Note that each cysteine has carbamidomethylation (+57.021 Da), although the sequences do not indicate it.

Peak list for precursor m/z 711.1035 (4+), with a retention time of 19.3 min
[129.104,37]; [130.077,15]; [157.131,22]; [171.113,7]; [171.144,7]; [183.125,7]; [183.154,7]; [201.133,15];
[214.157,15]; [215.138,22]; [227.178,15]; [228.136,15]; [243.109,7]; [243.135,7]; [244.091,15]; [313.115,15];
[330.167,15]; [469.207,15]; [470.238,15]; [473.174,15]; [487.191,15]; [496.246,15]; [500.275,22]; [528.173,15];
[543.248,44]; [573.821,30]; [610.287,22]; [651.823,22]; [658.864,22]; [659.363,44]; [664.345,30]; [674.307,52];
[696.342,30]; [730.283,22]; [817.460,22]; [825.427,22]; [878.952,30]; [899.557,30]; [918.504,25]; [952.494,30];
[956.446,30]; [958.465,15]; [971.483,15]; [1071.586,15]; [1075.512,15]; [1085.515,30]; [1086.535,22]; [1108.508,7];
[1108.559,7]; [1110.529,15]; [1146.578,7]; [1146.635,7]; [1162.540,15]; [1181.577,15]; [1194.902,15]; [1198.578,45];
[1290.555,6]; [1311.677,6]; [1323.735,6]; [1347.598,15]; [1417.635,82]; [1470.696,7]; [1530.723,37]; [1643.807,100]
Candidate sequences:
#1 NLKPCQTNEIILAGGEDYSKNYSAR (90%)
Elemental formula: C121H193N35O42S; Mass error: +3.0 ppm; Cleavages seen: 10 of 24; Precursor neutral mass: 2840.385 Da; Order not shown by the fragments: N1-L2, K3-N8, A13-D17, S19-K20, Y22-R25
Fragment assignments:
m/z 228.136: b2
m/z 330.167: y8^3+
m/z 496.246: y4
m/z 543.248: b9^2+
m/z 610.287: y5
m/z 730.283: PCQTNE internal
m/z 825.427: y7
m/z 878.952: y16^2+
m/z 956.446: b8
m/z 1085.515: b9
m/z 1181.577: b10-17
m/z 1198.578: b10
m/z 1311.677: b11
m/z 1417.635: y13
m/z 1530.723: y14
m/z 1643.807: y15

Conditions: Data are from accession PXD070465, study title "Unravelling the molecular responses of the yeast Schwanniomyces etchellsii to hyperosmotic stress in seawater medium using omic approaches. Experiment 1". Protease: trypsin. The mass spectrometer was TripleTOF 6600+.